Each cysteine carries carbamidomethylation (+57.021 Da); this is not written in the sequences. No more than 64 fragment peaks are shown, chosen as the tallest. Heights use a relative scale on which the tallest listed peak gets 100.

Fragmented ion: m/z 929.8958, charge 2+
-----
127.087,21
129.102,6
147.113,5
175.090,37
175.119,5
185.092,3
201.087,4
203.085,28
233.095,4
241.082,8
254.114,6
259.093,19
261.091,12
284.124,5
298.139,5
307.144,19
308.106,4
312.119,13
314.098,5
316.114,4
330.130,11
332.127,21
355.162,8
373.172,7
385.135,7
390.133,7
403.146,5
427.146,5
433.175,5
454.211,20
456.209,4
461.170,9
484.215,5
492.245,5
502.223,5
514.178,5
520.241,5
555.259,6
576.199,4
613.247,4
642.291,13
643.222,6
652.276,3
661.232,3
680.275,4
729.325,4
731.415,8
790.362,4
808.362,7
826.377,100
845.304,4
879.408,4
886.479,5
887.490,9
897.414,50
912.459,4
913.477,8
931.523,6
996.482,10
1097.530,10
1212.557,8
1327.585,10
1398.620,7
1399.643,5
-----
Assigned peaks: y1 +K (147.11) | y2 +C (307.14) | y3 +F (454.21) | y4 +T (555.26) | y5 +S (642.29) | y6 +S (729.33) | y7 +P (826.38) | y8 +A (897.41) | y9 +V (996.48) | y10 +T (1097.53) | y11 +D (1212.56) | y12 +D (1327.59) | y13 +A (1398.62) | b2 +AM (203.09) | b3 +E (332.13) | b4 +E (461.17) | y1-H2O (129.10) | y7-H2O (808.36) | y8-H2O (879.41) | b8-H2O (845.30) | a2 (175.09) | a4 (433.18) | internal PS (185.09) | internal EA (201.09) | internal ME-CO (233.10) | internal EE-H2O (241.08) | internal EE (259.09) | internal ME (261.09) | internal FC (308.11) | internal EEA-H2O (312.12) | internal EAD (316.11) | internal EEA (330.13) | internal PSST (373.17) | internal MEE (390.13) | internal ADDT (403.15) | internal PSSTF (520.24) | internal PSSTFC (680.28)
Candidates, best first:
#1 AMEEADDTVAPSSTFCK 0.99
Theoretical neutral mass: 1857.7761 Da | Explained intensity: 76% | Source protein: Beta-arrestin-1 (ARRB1, P49407) | Location: 254-270 | Residues whose order the peaks leave open: A1-M2

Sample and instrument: Sampled organism(s): Homo sapiens. Conditions of this sample: clinical group: histologically normal; time: adult; material: monocytes; extract: basic reversed-phase peptide fractionation; method: basic reversed-phase fractionation, LTQ Orbitrap Elite; fraction: 15. Fragmentation was carried out by HCD.